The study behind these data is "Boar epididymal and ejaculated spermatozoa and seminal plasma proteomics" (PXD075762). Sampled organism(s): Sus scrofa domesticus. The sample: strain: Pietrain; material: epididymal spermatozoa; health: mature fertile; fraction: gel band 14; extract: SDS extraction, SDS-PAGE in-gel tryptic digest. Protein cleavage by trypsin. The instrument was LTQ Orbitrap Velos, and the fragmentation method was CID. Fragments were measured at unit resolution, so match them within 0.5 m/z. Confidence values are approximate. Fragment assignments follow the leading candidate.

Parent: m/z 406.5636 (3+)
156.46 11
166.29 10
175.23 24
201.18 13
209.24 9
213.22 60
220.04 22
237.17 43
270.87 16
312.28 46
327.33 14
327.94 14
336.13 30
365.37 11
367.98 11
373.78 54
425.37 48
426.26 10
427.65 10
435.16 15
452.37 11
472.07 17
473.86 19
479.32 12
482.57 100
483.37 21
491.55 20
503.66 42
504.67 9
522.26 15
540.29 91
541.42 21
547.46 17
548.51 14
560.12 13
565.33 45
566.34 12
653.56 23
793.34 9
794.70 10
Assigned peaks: {"y1": 175.23, "y2": 312.28, "y3": 425.37, "y3^2": 213.22, "y4": 540.29, "y4^2": 270.87, "y5": 653.56, "y5^2": 327.33, "y7^2": 427.65, "y8^2": 491.55, "y9^2": 560.12, "y9^3": 373.78, "b2": 237.17, "b3": 365.37, "b4": 452.37, "b5": 565.33, "b7": 793.34, "a2": 209.24, "b9^2 or y4-H2O": 522.26, "y3 M+1": 426.26, "y4 M+1": 541.42, "b5 M+1": 566.34}
First choice: VHQSLLDLHR (very high)
PTMs: none
Molecular formula: C53H88N18O15
Calculated mass: 1216.6677 Da
Mass error: +1.1 ppm
Explained intensity: 61%
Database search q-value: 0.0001
Precursor neutral mass: 1216.669 Da
Residues the ladder does not order: none